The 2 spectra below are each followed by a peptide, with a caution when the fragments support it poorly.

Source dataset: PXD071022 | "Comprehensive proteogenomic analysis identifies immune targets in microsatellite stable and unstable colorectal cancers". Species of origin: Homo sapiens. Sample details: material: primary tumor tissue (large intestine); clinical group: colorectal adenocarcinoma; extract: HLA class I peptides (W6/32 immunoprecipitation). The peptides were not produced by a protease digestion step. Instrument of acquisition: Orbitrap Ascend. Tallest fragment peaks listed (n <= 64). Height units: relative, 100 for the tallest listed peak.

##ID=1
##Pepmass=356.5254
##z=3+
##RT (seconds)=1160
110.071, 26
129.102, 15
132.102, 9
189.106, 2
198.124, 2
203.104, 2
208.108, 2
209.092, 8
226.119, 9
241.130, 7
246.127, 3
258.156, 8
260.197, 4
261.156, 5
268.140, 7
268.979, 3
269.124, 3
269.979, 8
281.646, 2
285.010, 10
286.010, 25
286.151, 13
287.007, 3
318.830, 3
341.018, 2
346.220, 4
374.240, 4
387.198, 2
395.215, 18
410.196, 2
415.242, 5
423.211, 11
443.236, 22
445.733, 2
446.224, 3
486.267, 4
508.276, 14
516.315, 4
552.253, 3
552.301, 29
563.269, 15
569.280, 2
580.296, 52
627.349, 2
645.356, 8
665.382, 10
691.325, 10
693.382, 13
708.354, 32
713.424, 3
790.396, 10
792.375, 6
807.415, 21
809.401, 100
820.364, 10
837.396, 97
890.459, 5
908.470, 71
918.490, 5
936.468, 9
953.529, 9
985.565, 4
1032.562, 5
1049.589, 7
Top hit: REHEREVL
How sure: 0.80
Other candidates: REHEREVI 0.15
These differ only by I and L, which have the same mass.
Annotation, taking the likeliest candidate:
  132.102 y1
  516.315 y4
  645.356 y5
  286.151 b2
  423.211 b3
  552.253 b4
  708.354 b5
  837.396 b6
  936.468 b7
  627.349 y5-H2O
  268.140 b2-H2O
  269.124 b2-NH3
  203.104 b3-H2O^2
  691.325 b5-NH3
  820.364 b6-NH3
  410.196 b6-H2O^2
  258.156 a2
  395.215 a3
  809.401 a6
  908.470 a7
  110.071 imm(H)

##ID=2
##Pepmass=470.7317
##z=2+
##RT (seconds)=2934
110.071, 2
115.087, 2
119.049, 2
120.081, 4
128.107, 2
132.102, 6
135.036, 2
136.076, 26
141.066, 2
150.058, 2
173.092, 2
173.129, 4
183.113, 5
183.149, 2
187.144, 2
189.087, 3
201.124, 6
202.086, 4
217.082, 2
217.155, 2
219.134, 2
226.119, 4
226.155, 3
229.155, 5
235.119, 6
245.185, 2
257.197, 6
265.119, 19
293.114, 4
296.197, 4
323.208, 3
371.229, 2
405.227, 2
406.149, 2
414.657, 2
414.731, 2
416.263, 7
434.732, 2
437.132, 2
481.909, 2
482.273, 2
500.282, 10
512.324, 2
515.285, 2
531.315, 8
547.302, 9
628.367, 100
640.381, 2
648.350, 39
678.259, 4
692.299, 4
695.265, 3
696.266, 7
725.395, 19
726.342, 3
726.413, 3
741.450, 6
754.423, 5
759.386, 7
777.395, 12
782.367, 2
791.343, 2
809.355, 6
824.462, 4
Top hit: YETMRQI
How sure: 0.55
Other candidates: YETMGRAL 0.35
The evidence is split between these peptides.
Annotation, taking the likeliest candidate:
  132.102 y1
  416.263 y3
  547.302 y4
  648.350 y5
  777.395 y6
  293.114 b2
  809.355 b6
  759.386 y6-H2O
  791.343 b6-H2O
  265.119 a2
  136.076 imm(Y)